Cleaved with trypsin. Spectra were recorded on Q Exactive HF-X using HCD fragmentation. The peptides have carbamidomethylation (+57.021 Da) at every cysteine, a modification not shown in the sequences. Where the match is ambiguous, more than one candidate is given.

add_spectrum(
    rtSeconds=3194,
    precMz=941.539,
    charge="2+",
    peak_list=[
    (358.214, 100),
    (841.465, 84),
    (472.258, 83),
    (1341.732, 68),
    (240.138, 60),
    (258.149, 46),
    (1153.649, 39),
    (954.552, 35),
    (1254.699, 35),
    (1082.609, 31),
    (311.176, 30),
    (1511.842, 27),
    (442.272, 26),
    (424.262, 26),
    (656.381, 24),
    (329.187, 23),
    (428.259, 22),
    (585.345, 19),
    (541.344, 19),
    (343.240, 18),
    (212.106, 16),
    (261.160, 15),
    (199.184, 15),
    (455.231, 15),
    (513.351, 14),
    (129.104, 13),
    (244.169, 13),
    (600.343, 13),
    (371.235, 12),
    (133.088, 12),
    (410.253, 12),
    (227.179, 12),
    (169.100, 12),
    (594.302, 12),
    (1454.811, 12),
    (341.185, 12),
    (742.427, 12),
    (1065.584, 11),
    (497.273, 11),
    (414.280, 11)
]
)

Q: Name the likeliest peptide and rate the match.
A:
1) VSALGLSTAQIGQAINPNK	near certain

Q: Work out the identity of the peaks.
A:
y1-H2O	129.104
b2-H2O	169.100
internal NP	212.106
b3-H2O	240.138
b3	258.149
y2	261.160
internal SALG	329.187
y3-NH3	341.185
a4	343.240
y3	358.214
b4	371.235
b5	428.259
y4-NH3	455.231
y4	472.258
b6	541.344
y5	585.345
y6	656.381
y8	841.465
y9	954.552
y10-NH3	1065.584
y10	1082.609
y11	1153.649
y12	1254.699
y13	1341.732
y14	1454.811
y15	1511.842

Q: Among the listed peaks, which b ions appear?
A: b3, b4, b5 and b6.